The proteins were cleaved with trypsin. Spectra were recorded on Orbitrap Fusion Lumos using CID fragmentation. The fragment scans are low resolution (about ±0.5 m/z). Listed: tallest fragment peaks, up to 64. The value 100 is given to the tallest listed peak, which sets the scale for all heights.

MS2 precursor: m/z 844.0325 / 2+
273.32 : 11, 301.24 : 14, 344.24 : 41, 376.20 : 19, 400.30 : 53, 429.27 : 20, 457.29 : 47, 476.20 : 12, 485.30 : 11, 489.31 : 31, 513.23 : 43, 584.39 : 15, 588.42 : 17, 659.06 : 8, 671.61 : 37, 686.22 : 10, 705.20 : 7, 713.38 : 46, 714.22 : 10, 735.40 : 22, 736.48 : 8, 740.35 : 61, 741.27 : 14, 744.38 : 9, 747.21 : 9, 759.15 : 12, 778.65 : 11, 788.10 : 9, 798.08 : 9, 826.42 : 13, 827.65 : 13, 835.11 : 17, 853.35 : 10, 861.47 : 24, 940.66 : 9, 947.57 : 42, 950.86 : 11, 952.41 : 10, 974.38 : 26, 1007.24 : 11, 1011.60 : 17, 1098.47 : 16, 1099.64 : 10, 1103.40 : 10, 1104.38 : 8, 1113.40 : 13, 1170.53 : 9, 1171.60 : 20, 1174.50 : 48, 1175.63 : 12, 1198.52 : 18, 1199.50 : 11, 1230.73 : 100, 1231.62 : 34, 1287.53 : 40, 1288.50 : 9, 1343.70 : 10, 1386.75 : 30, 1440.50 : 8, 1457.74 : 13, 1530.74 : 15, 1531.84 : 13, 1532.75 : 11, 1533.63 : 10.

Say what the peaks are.
- y1 +K[TMT6plex], 376.20
- y2 +L, 489.31
- y3 +V, 588.42
- y4 +F, 735.40
- y6 +IV, 947.57
- y9 +PAD, 1230.73
- y10 +I, 1343.70
- b1 +[TMT6plex]-N, 344.24
- b2 +I, 457.29
- b5 +PAD, 740.35
- b6 +I, 853.35
- b7 +V, 952.41
- b9 +FV, 1198.52
- a2, 429.27
- precursor-H2O 2+, 835.11
- y4 13C, 736.48
- b5 13C, 741.27
- b9 13C, 1199.50
- y9 13C, 1231.62

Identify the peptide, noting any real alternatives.
[TMT6plex]-NIPADIVFVLK[TMT6plex] (99%)